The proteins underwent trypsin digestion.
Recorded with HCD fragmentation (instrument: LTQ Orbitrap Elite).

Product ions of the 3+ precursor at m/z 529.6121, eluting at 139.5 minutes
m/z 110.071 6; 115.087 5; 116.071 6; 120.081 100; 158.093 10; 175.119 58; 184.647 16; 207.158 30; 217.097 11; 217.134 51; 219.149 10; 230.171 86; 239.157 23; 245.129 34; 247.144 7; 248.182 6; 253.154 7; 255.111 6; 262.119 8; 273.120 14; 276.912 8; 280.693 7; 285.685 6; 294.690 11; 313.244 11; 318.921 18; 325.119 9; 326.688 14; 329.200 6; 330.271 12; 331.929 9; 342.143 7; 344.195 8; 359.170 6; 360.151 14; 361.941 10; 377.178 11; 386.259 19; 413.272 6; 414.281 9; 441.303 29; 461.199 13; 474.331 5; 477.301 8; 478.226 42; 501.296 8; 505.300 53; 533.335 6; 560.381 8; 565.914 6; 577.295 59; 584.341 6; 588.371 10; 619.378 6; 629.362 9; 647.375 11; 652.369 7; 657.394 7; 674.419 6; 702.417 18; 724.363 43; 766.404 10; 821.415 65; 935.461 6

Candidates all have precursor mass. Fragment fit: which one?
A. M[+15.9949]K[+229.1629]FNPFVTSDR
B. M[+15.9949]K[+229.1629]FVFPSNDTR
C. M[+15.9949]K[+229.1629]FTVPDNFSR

A, that is, M[+15.9949]K[+229.1629]FNPFVTSDR. Series b and y, matched ions: 11 for A, 6 for B and 6 for C.

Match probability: 99%
Annotation: {"y1": 175.12, "y3": 377.18, "y4": 478.23, "y5": 577.30, "y6": 724.36, "y7": 821.42, "y8": 935.46, "b2": 505.30, "b2^2": 253.15, "b3": 652.37, "b3^2": 326.69, "y1-NH3": 158.09, "y2-NH3": 273.12, "y3-H2O": 359.17, "y3-NH3": 360.15, "y4-NH3": 461.20, "b2-CH4SO": 441.30, "b3-CH4SO": 588.37, "b4-CH4SO": 702.42, "a2": 477.30, "int. PF-CO": 217.13, "int. FV-CO": 219.15, "int. PF": 245.13, "int. FV": 247.14, "int. FN": 262.12, "int. PFV": 344.20, "int. K[+229.1629]FN": 619.38, "Imm-F": 120.08, "whole tag": 230.17}